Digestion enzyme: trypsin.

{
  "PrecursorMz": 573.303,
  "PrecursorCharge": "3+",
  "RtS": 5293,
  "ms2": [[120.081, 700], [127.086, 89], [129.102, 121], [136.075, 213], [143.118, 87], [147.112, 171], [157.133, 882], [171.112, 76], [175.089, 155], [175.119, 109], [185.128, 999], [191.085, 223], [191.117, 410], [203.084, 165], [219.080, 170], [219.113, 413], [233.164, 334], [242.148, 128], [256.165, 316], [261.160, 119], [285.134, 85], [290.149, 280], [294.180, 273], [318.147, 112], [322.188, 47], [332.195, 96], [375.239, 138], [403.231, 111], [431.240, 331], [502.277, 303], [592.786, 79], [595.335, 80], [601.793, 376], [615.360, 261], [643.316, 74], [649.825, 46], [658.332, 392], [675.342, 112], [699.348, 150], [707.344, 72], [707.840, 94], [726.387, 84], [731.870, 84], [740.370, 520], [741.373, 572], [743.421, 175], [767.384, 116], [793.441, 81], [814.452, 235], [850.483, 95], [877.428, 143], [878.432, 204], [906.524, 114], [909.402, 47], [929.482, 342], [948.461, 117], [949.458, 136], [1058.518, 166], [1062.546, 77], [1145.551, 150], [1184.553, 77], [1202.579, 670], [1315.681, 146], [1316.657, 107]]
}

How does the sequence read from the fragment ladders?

For the precursor at m/z 573.303 in charge state 3+, the neutral mass is 1716.887 Da.

y series | from C-terminus | start H2O + H+ (19.018):
y1 147.112: +128.094 = K
y2 294.180: +147.068 = F
y3 431.240: +137.060 = H
y4 502.277: +71.037 = A
y5 615.360: +113.083 = L/I
y6 743.421: +128.061 = Q
y7 814.452: +71.031 = A
y8 929.482: +115.030 = D
y9 1058.518: +129.036 = E
y10 1145.551: +87.033 = S
y11 1202.579: +57.028 = G
y12 1315.681: +113.102 = L/I
Last y ion to MH+: 402.21 = unidentified residues

Take a proton (1.007) as the start and read the b series from the N-terminus:
b2 185.128: +184.121 = tentatively A + L/I, order unknown
b3 256.165: +71.037 = A
b4 403.231: +147.066 = F

Together the steps give {184.121}AFLGSEDAQLAHFK, with each open stretch written as its mass. Read L as L or I.

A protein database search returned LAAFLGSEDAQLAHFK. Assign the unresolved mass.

Gap 184.121 -> LA (184.121)
Calculated mass 1716.884 Da; observed 1716.887 Da.

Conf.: 0.99
Labelled peaks: imm F at 120.081, y1-H2O at 129.102, LG-CO internal at 143.118, y1 at 147.112, a2 at 157.133, LG internal at 171.112, b2 at 185.128, AF-CO internal at 191.117, AF internal at 219.113, FL-CO internal at 233.164, QL internal at 242.148, b3 at 256.165, FL internal at 261.160, HF internal at 285.134, AAF internal at 290.149, y2 at 294.180, LAH internal at 322.188, AFL internal at 332.195, a4 at 375.239, b4 at 403.231, y3 at 431.240, y4 at 502.277, y11-H2O++ at 592.786, y11++ at 601.793, y5 at 615.360, y12-NH3++ at 649.825, y12++ at 658.332, y6-NH3 at 726.387, y13++ at 731.870, y6 at 743.421, y14++ at 767.384, y7 at 814.452, y8 at 929.482, y9 at 1058.518, y10 at 1145.551, y11-H2O at 1184.553, y11 at 1202.579, y12 at 1315.681
Probably mixed in: M[Oxidation]AVGFMLAHPYGFTR (3+, m/z 571.95): y1 at 175.119, b2 at 219.080, b3 at 318.147, y5 at 643.316, y6 at 740.370, y7 at 877.428, y8 at 948.461